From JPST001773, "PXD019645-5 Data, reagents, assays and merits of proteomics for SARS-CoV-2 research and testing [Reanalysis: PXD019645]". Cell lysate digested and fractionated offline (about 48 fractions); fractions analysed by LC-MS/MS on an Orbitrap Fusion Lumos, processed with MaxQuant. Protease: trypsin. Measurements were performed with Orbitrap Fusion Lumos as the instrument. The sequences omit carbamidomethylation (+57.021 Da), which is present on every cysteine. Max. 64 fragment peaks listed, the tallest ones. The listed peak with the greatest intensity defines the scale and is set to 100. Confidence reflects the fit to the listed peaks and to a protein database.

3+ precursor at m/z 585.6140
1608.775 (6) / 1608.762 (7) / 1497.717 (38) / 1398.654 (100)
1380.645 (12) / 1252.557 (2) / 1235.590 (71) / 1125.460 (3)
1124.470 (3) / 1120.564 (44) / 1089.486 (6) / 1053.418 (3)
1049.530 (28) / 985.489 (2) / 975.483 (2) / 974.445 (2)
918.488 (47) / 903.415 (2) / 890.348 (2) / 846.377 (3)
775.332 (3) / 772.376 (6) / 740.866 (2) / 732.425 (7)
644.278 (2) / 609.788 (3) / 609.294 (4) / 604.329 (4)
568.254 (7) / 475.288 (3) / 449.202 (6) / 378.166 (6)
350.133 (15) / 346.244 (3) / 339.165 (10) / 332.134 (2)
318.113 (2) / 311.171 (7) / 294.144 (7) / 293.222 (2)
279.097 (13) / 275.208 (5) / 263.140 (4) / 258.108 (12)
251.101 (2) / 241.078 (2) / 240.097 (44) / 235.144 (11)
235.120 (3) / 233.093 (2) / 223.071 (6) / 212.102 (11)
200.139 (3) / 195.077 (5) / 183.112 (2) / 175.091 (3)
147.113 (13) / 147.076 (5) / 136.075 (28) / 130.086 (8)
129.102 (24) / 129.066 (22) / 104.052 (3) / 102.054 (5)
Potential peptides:
#1 EQVYDAMGEKEEAKK	99%
Modifications: none
Chemical formula: C74H119N19O28S
Precursor error: +0.5 ppm
Share of listed intensity explained: 81%
Bond coverage: 12 of 14
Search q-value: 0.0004
Ions assigned: 147.113 = y1, 275.208 = y2, 346.244 = y3, 475.288 = y4, 604.329 = y5, 732.425 = y6, 918.488 = y8, 1049.530 = y9, 1120.564 = y10, 1235.590 = y11, 1398.654 = y12, 1497.717 = y13, 258.108 = b2, 129.102 = y1-18, 130.086 = y1-17, 609.294 = y11-18^2+, 609.788 = y11-17^2+, 1380.645 = y12-18, 1608.762 = y14-17, 240.097 = b2-18, 339.165 = b3-18, 102.054 = a1, 200.139 = internal AK, 235.144 = internal VY-28, 251.101 = internal YD-28, 263.140 = internal VY, 279.097 = internal YD, 318.113 = internal DAM, 350.133 = internal YDA, 378.166 = internal VYD, 449.202 = internal VYDA, 104.052 = M immonium, 136.075 = Y immonium